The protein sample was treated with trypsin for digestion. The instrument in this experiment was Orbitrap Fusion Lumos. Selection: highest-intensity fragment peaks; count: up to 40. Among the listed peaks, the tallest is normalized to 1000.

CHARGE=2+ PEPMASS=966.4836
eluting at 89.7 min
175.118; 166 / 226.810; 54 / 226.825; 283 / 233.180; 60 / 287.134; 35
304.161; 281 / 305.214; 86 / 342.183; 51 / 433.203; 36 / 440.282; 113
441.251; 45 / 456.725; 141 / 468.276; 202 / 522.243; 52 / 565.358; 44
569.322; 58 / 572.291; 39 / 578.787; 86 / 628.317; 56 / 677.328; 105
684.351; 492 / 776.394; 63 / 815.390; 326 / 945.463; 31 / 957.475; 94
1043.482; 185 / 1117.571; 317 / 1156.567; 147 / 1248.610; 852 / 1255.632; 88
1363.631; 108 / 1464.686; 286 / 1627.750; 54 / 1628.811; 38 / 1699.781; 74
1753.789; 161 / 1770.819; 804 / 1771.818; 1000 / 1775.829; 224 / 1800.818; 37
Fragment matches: y1 +R 175.12, y2 +E 304.16, y3 +E 433.20, y5 +ML 677.33, y6 +V 776.39, y9 +PML 1117.57, y10 +M 1248.61, y11 +D 1363.63, y12 +T 1464.69, b1 +(tmtpro)-Y 468.28, b2 +T 569.32, b3 +D 684.35, b4 +M 815.39, b6 +PM 1043.48, b7 +L 1156.57, b8 +V 1255.63, b11 +MLE 1628.81, y2-NH3 287.13, a1 440.28, p-H2O²⁺ 957.48, int(PML) 342.18, int(PMLV) 441.25, int(PMLVM) 572.29, intact tag 305.21
Interpretation: (tmtpro)-YTDMPMLVMLEER
Conf.: very strong
PTMs: a TMTpro tag on the N-terminus; Formula: C78[13C]7H139N17[15N]2O25S3; Calculated mass: 1930.9527 Da; Matched intensity: 57%; Bond coverage: 10 of 12; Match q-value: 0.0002; Order taken from the database: P5-M6, M9-L10